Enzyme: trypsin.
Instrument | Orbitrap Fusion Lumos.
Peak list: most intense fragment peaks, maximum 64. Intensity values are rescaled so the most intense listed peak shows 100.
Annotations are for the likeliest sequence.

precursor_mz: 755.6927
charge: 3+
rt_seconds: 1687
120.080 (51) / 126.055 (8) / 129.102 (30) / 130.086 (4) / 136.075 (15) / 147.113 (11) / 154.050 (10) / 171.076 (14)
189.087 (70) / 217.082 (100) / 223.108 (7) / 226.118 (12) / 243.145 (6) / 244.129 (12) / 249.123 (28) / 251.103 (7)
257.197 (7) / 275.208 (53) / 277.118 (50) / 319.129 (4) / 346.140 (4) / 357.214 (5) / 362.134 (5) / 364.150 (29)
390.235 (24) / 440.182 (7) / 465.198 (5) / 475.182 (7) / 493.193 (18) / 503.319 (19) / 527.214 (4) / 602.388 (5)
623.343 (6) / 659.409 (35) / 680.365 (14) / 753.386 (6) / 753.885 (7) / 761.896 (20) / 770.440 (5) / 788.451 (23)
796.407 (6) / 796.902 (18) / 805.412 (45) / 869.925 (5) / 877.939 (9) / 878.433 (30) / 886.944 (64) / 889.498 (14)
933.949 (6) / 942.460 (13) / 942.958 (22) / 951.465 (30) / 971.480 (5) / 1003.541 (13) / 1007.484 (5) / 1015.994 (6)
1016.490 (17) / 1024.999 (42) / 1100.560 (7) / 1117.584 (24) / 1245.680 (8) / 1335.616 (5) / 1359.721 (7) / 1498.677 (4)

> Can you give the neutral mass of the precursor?
2264.056 Da = 3 × (m/z − 1.00728).

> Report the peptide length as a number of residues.
Residue count: 19.

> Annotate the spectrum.
147.113 -> y1 +K, 275.208 -> y2 +K, 390.235 -> y3 +D, 503.319 -> y4 +I, 602.388 -> y5 +V, 659.409 -> y6 +G, 788.451 -> y7 +E, 889.498 -> y8 +T, 1003.541 -> y9 +N, 1117.584 -> y10 +N, 1245.680 -> y11 +K, 623.343 -> y11++, 1359.721 -> y12 +N, 680.365 -> y12++, 761.896 -> y13++ +Y, 805.412 -> y14++ +S, 886.944 -> y15++ +Y, 951.465 -> y16++ +E, 1024.999 -> y17++ +F, 217.082 -> b2 +SE, 364.150 -> b3 +F, 493.193 -> b4 +E, 129.102 -> y1-H2O, 130.086 -> y1-NH3, 257.197 -> y2-H2O, 770.440 -> y7-H2O, 1100.560 -> y10-NH3, 753.386 -> y13-NH3++, 796.407 -> y14-H2O++, 796.902 -> y14-NH3++, 877.939 -> y15-H2O++, 878.433 -> y15-NH3++, 942.460 -> y16-H2O++, 942.958 -> y16-NH3++, 1015.994 -> y17-H2O++, 1016.490 -> y17-NH3++, 346.140 -> b3-H2O, 475.182 -> b4-H2O, 189.087 -> a2, 465.198 -> a4, 223.108 -> int YS-CO, 243.145 -> int NK, 244.129 -> int DK, 249.123 -> int EF-CO, 251.103 -> int YS, 277.118 -> int EF, 357.214 -> int IDK, 440.182 -> int FEY, 527.214 -> int FEYS, 120.080 -> Imm-F, 136.075 -> Imm-Y, 753.885 -> y13-NH3++ isotope

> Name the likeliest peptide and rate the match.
{"SEFEYSYNKNNTEGVIDKK": "firm, 99%"}

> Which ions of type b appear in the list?
b2, b3 and b4.

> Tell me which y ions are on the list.
y1, y2, y3, y4, y5, y6, y7, y8, y9, y10, y11, y12, y13, y14, y15, y16 and y17.